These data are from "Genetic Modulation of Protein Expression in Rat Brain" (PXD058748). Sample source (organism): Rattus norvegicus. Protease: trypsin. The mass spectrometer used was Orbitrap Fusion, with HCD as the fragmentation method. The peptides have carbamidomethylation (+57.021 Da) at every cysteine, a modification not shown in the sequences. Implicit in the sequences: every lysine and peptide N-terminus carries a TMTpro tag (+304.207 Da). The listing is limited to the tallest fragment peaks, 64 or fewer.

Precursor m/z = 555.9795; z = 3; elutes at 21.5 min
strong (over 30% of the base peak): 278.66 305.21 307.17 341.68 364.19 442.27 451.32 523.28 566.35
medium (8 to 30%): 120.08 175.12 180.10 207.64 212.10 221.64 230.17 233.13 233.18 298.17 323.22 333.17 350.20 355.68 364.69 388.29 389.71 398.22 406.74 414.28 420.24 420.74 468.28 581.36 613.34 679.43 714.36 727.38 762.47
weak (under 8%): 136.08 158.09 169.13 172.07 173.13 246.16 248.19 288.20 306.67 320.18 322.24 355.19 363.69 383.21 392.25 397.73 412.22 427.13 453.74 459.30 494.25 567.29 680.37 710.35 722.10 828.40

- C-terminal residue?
  Lysine (K).

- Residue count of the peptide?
  Residues: 9.

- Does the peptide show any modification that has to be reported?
  Yes. Modification entry: oxidation on M6.

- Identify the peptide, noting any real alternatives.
  HNGNIM[+15.9949]LDK
Confidence in the match: 99%

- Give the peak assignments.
  y1 +K: 451.32
y2 +D: 566.35
y3 +L: 679.43
b1 +H: 442.27
b1(2+): 221.64
b2(2+) +N: 278.66
b3 +G: 613.34
b3(2+): 307.17
b4 +N: 727.38
b4(2+): 364.19
b5(2+) +I: 420.74
b6(2+) +M[+15.9949]: 494.25
y4-CH4SO: 762.47
b3-H2O(2+): 298.17
b4-NH3: 710.35
b4-H2O(2+): 355.19
b4-NH3(2+): 355.68
b5-NH3(2+): 412.22
a1: 414.28
int(NG): 172.07
cleaved tag: 305.21